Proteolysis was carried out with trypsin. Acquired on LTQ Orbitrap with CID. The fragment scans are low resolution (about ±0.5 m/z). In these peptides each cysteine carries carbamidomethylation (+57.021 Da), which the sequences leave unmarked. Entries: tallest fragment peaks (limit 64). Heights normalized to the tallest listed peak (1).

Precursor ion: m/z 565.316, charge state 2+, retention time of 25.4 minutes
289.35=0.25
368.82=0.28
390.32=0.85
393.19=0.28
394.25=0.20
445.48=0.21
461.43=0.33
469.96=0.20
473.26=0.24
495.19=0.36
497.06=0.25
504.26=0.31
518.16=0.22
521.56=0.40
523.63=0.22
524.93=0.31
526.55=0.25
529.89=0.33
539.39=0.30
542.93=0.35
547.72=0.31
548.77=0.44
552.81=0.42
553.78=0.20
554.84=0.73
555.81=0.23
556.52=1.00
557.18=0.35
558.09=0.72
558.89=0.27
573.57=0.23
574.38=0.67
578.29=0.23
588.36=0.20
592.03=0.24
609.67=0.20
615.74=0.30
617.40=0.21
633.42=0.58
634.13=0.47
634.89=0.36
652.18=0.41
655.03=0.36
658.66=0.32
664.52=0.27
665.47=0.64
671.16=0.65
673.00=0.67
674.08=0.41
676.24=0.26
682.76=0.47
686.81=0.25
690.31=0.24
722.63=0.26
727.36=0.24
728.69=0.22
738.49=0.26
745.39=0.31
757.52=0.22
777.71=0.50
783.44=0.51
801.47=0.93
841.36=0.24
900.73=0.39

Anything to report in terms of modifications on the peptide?
No modifications to list.

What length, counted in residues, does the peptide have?
Its length is 11 residues.

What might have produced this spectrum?
DNVNILATAAK
Assignment confidence: 99%
Could also be: none

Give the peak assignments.
y3+ (289.35) | y4+ (390.32) | y5+ (461.43) | precursor-H2O++ (556.52) | y6+ (574.38) | y8+ (801.47) | b8+ (841.36) | y9+ (900.73)